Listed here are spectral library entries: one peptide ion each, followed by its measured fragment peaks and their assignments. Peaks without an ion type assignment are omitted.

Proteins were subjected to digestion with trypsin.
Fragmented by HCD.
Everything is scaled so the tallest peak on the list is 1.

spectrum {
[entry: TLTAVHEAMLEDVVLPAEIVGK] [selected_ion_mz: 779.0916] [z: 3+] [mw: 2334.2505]
Ion m/z,abundance,annotation
169.097,0.32,PA internal
185.165,0.11,VL-CO internal
186.124,0.09,y(2)-H2O
187.108,0.15,y(2)-NH3
187.144,0.85,a(2)
197.129,0.09,b(2)-H2O
204.135,0.28,y(2)
213.160,0.07,VL internal
215.105,0.08,DV internal
215.139,0.41,b(2)
227.066,0.09,ED-H2O internal
243.134,0.20,LE internal
245.077,0.13,ED internal
267.109,0.10,HE internal
298.140,1.00,PAE internal
303.203,0.30,y(3)
314.172,0.12,DVV internal
338.146,0.07,HEA internal
357.214,0.21,y(7)++
358.162,0.15,LED internal
369.214,0.09,b(4)-H2O
411.224,0.78,LPAE internal
416.287,0.16,y(4)
437.215,0.06,AVHE internal
510.293,0.28,PAEIV internal
545.330,0.09,y(5)
616.368,0.08,y(6)
713.421,0.73,y(7)
752.394,0.20,b(7)
805.423,0.06,b(8)-H2O
823.432,0.34,b(8)
826.504,0.25,y(8)
925.573,0.16,y(9)
936.464,0.07,b(9)-H2O
954.472,0.41,b(9)
1067.558,0.16,b(10)
1196.594,0.09,b(11)
1311.627,0.46,b(12)
1410.698,0.07,b(13)
}
How sure: 99%